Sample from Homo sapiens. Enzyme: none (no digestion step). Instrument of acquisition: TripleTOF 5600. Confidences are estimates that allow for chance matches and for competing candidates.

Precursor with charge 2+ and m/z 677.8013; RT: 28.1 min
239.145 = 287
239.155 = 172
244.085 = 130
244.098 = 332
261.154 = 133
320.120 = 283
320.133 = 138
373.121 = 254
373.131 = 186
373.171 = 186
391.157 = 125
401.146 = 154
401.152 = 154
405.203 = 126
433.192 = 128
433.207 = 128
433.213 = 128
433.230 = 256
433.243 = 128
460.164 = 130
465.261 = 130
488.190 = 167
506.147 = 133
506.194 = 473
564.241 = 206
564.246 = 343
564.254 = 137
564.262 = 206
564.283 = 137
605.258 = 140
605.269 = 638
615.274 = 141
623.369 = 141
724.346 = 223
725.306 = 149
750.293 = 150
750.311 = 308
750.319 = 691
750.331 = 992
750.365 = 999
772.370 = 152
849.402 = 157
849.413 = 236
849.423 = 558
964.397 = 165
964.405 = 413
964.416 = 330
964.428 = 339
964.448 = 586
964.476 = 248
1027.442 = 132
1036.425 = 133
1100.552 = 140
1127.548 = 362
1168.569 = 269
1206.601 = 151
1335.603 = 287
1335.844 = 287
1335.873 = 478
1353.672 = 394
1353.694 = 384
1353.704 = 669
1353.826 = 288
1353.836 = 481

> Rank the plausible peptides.
1. DAGFDVWMGNSR - confident, 99%

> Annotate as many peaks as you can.
y4 = 433.21 | y5 = 564.25 | y6 = 750.33 | y7 = 849.40 | y8 = 964.43 | b4 = 391.16 | b5 = 506.19 | b6 = 605.26

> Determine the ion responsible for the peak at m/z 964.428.
The ion y8 gives the peak at m/z 964.428; it corresponds to the last 8 residues (DVWMGNSR), charge 1+.

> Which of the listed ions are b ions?
b4, b5 and b6.

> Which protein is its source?
Lysosomal acid lipase/cholesteryl ester hydrolase (LIPA, P38571), residues 110 to 121; it is shared, with other genes numbering 1.